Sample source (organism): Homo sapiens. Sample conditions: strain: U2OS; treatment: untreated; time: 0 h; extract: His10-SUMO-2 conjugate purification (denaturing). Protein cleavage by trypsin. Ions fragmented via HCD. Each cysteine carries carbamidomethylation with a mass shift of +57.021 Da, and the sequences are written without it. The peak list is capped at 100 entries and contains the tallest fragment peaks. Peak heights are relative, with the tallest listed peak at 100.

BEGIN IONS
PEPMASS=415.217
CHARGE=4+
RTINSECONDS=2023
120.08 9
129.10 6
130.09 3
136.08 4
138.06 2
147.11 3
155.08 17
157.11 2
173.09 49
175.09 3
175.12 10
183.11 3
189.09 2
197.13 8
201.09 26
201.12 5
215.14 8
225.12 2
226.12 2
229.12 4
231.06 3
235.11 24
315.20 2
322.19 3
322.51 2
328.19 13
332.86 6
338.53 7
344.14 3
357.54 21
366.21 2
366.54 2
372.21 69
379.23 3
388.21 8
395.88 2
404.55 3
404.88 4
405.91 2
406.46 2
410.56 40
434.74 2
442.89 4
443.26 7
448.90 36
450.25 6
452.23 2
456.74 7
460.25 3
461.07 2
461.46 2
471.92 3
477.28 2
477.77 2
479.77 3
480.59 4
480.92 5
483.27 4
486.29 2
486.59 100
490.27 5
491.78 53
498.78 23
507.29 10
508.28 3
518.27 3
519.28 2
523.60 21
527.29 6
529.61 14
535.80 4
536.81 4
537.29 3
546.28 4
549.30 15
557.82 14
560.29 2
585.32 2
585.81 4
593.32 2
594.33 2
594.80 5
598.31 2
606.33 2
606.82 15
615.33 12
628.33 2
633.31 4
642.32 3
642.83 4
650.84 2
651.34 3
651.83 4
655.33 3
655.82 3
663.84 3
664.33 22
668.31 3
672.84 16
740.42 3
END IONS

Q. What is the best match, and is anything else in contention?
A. AELDDTPMRGRQLR (0.99)

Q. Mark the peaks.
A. y1-H2O = 157.11 | a2 = 173.09 | y1 = 175.12 | b2 = 201.09 | int LD-CO = 201.12 | int LD = 229.12 | int DD = 231.06 | y5++ = 315.20 | y8+++ = 338.53 | int LDD = 344.14 | y9+++ = 372.21 | y10+++ = 410.56 | y11+++ = 448.90 | y7-NH3++ = 450.25 | y12+++ = 486.59 | y8-NH3++ = 498.78 | y8++ = 507.29 | y13+++ = 529.61 | y9-NH3++ = 549.30 | y9++ = 557.82 | y10-H2O++ = 606.33 | y10-NH3++ = 606.82 | y10++ = 615.33 | y11-H2O++ = 663.84 | y11-NH3++ = 664.33 | y11++ = 672.84

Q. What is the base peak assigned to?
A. The peak at m/z 486.59 is the ion y12+++, which here means the last 12 residues (LDDTPMRGRQLR), charge 3+.

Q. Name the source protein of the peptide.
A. Splicing factor, proline- and glutamine-rich (SFPQ, P23246), residues 350 to 363.